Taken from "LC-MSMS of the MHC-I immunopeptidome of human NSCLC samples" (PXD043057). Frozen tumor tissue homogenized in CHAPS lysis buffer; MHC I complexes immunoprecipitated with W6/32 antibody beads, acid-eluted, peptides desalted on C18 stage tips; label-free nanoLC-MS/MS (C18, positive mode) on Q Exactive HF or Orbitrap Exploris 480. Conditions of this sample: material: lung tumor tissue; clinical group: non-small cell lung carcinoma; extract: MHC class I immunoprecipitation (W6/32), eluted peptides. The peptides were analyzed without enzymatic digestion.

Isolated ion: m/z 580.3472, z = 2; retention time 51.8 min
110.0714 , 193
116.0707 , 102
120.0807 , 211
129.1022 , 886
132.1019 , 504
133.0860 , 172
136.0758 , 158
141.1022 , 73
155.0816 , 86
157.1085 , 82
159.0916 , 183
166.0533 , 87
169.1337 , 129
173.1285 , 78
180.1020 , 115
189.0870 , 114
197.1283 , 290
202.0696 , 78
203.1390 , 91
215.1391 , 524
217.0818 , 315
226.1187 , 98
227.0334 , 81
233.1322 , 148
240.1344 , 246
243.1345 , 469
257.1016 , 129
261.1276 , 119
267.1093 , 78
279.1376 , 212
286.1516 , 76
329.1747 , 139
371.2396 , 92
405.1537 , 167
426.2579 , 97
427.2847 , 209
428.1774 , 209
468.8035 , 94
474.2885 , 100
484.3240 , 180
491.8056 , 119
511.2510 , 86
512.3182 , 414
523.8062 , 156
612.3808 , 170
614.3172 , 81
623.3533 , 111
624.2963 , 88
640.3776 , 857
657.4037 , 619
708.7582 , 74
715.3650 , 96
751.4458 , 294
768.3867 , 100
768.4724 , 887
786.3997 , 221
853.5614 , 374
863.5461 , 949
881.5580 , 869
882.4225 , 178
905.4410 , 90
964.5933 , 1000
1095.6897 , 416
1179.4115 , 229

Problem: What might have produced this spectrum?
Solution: REIIQKLM(+15.99)L
Reliability: confident, 99%

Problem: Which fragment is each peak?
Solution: 132.10 -> y1+ +L, 279.14 -> y2+ +M(+15.99), 286.15 -> b2+ +RE, 512.32 -> b4+ +II, 640.38 -> b5+ +Q, 768.47 -> b6+ +K, 881.56 -> b7+ +L, 215.14 -> y2-CH4SO+, 261.13 -> y2-H2O+, 623.35 -> b5-NH3+, 751.45 -> b6-NH3+, 863.55 -> b7-H2O+, 964.59 -> b8-CH4SO+, 371.24 -> a3+, 484.32 -> a4+, 612.38 -> a5+, 853.56 -> a7+

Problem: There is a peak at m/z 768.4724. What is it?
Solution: The peak at m/z 768.4724 is the ion b6+, which here means the first 6 residues (REIIQK), charge 1+.

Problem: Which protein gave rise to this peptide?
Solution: Plastin-3 (PLS3, P13797), residues 54 to 62.

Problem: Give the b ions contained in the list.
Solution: b2, b4, b5, b6 and b7.

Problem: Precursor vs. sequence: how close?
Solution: Calculated m/z: 580.3470; error: +0.3 ppm.